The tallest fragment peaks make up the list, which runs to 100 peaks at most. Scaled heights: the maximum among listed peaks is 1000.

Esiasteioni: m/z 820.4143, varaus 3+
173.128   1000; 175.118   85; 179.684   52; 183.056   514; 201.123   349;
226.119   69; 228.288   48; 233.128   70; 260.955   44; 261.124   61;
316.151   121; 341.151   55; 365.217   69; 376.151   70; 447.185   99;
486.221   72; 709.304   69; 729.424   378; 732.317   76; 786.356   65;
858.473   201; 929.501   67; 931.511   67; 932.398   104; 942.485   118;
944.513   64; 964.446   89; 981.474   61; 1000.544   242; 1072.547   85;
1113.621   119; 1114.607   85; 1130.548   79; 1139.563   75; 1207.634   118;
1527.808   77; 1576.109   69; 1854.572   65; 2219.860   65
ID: TVDPYADVAEADVIAAEPESIRK - fairly confident, 90%
PTMs: none; Formula: C107H171N27O39; Calculated mass: 2458.2227 Da; Error: -0.7 ppm; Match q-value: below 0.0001; Precursor neutral mass: 2458.221 Da
Peak labels: {"a2": 173.128, "b2": 201.123, "int PY-28": 233.128, "int PY": 261.124, "b3": 316.151, "y6^2": 365.217, "int DPY": 376.151, "int DPYA": 447.185, "y6": 729.424, "y7": 858.473, "y8": 929.501, "y18^2": 942.485, "y9": 1000.544, "y20^2": 1072.547, "y10": 1113.621, "y14": 1527.808}

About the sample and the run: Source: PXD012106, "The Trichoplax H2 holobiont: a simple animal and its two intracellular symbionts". Organism of origin: Trichoplax sp. H2. Experimental condition: material: whole animals. enzyme=trypsin. Note that the data were acquired on Q Exactive with HCD fragmentation.